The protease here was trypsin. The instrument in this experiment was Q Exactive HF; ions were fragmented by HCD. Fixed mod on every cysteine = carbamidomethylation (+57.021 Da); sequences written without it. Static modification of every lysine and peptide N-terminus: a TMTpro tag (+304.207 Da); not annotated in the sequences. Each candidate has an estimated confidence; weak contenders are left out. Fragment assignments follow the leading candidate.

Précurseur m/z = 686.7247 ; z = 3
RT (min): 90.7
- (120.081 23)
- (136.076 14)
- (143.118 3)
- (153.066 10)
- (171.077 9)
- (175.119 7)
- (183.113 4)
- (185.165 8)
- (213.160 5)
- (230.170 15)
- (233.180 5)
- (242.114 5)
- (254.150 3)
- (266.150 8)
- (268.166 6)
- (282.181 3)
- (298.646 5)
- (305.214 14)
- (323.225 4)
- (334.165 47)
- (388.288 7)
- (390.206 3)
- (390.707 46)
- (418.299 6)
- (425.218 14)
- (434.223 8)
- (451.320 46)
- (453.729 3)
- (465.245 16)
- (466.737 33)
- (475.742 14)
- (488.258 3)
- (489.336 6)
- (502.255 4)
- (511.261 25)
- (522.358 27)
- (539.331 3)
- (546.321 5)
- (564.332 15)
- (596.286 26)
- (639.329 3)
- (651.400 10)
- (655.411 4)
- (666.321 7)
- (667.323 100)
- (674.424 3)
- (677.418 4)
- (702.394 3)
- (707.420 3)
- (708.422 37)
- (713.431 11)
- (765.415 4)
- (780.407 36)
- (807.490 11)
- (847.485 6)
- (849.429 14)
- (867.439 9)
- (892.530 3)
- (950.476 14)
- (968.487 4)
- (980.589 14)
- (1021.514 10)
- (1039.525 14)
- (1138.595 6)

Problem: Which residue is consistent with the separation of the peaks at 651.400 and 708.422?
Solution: That is a gap of 57.022, so it matches glycine (G) (residue mass 57.021).

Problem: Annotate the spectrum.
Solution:
451.320  y1 +K
522.358  y2 +A
651.400  y3 +E
708.422  y4 +G
807.490  y5 +V
465.245  b1 +C
596.286  b2 +M
667.323  b3 +A
780.407  b4 +L
867.439  b5 +S
968.487  b6 +T
1039.525  b7 +A
1138.595  b8 +V
849.429  b5-18
950.476  b6-18
1021.514  b7-18
639.329  a3
185.165  int VL-28
213.160  int VL
305.214  tag ion

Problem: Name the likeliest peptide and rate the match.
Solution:
#1 CMALSTAVLVGEAK [99%]